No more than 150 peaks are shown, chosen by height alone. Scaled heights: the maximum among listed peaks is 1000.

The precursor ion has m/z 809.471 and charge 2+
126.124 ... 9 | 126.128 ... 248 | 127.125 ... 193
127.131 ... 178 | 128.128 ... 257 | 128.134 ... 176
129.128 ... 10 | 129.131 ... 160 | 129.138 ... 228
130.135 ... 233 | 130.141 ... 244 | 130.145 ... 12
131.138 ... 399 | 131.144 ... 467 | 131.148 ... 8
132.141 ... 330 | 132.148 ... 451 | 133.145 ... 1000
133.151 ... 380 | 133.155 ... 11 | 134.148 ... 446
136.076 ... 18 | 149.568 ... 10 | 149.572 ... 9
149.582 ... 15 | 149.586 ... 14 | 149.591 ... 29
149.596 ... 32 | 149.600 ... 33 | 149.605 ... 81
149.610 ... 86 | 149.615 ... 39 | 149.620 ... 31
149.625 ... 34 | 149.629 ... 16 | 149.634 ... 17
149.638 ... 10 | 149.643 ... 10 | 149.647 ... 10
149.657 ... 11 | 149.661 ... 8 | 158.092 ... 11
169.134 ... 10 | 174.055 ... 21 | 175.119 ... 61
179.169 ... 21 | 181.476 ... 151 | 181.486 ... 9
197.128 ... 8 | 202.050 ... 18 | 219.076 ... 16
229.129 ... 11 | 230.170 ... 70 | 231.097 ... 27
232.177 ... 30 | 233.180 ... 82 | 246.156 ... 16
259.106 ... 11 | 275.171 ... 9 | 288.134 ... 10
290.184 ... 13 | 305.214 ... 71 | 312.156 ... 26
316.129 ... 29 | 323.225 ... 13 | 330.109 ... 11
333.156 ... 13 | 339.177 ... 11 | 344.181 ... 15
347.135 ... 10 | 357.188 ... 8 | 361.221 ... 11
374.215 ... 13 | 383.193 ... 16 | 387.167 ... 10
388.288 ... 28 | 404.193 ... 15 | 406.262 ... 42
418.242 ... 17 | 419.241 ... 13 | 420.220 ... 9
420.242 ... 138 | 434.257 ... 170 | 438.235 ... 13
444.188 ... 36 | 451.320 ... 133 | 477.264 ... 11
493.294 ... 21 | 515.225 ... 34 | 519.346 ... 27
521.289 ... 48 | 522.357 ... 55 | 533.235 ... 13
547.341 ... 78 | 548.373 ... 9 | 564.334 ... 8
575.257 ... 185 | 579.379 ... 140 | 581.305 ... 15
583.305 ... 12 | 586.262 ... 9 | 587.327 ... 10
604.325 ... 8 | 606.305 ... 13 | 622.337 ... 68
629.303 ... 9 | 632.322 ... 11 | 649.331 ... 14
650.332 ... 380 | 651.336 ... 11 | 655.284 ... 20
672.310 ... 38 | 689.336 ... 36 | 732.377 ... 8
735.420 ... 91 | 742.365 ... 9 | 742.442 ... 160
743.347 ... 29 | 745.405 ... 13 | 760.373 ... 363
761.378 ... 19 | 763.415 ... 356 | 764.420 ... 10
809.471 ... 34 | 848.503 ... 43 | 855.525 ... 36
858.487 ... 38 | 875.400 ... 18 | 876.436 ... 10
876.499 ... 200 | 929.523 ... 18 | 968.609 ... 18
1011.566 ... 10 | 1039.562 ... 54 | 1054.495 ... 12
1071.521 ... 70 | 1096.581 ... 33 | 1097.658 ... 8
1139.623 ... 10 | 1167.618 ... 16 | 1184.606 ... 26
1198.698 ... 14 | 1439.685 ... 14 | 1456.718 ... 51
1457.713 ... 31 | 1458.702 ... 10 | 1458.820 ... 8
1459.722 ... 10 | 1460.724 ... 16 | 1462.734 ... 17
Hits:
#1 (+304.21)-DTELIYGAK(+304.21): firm, 99%
Elemental formula: C61[13C]14H122N12[15N]4O22 | Explained intensity: 73% | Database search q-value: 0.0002 | Neutral mass: 1616.927 Da
Peak assignments: 126.124 (tag reporter); 126.128 (tag reporter); 127.125 (tag reporter); 127.131 (tag reporter); 128.128 (tag reporter); 128.134 (tag reporter); 129.128 (tag reporter); 129.131 (tag reporter); 129.138 (tag reporter); 130.135 (tag reporter); 130.141 (tag reporter); 130.145 (tag reporter); 131.138 (tag reporter); 131.144 (tag reporter); 131.148 (tag reporter); 132.141 (tag reporter); 132.148 (tag reporter); 133.145 (tag reporter); 133.151 (tag reporter); 133.155 (tag reporter); 134.148 (tag reporter); 136.076 (Imm-Y); 231.097 (internal-TE); 305.214 (cleaved tag); 344.181 (internal-TEL); 420.242 (b1); 451.320 (y1); 493.294 (a2); 521.289 (b2); 522.357 (y2); 579.379 (y3); 622.337 (a3); 632.322 (b3-H2O); 650.332 (b3); 651.336 (b3 isotope); 735.420 (a4); 742.442 (y4); 745.405 (b4-H2O); 763.415 (b4); 764.420 (b4 isotope); 809.471 (parent 2+); 848.503 (a5); 855.525 (y5); 858.487 (b5-H2O); 876.499 (b5); 968.609 (y6); 1011.566 (a6); 1039.562 (b6); 1096.581 (b7); 1097.658 (y7); 1139.623 (a8); 1167.618 (b8); 1198.698 (y8)

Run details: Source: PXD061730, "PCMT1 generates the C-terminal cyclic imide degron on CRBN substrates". Species listed for the study: Homo sapiens and Mus musculus. Conditions of this sample: run type: fraction series; material: hippocampus; tmt channels: wild type and Crbn knockout mice (4 each); fraction: 4. The sample was digested using trypsin. Instrument: Orbitrap Eclipse, HCD.